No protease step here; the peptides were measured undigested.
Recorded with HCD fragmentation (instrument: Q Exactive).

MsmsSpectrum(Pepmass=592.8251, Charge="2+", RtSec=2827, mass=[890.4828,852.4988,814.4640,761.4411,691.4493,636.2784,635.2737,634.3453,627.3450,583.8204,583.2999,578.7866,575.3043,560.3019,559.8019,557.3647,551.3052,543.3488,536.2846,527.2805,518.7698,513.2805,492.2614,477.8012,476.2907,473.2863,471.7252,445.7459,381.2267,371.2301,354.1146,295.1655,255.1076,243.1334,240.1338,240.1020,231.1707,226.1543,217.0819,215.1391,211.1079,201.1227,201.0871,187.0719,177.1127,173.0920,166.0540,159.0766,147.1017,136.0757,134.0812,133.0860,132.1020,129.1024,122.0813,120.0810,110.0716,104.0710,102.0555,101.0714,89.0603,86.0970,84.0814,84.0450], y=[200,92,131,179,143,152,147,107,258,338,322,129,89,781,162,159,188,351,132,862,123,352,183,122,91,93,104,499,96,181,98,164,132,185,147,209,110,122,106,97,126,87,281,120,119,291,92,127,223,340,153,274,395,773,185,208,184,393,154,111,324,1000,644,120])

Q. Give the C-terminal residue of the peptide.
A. L/I = leucine or isoleucine.

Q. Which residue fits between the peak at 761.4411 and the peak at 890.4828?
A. The gap amounts to 129.0417; the matching residue is glutamate (E) at residue mass 129.0426.

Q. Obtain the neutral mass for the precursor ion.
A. 1183.636 Da, the result of (m/z minus 1.00728) times 2.

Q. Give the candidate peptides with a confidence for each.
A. KERHPLEYL (near certain, 99%)

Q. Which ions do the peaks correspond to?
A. {"132.1020": "y1+", "295.1655": "y2+", "634.3453": "y5+", "551.3052": "b4+", "761.4411": "b6+", "381.2267": "b6++", "890.4828": "b7+", "445.7459": "b7++", "527.2805": "b8++", "240.1338": "b2-H2O+", "518.7698": "b8-NH3++", "583.8204": "p-H2O++", "84.0450": "imm. E-H2O", "84.0814": "imm. K-NH3", "86.0970": "imm. L/I", "102.0555": "imm. E", "110.0716": "imm. H", "136.0757": "imm. Y"}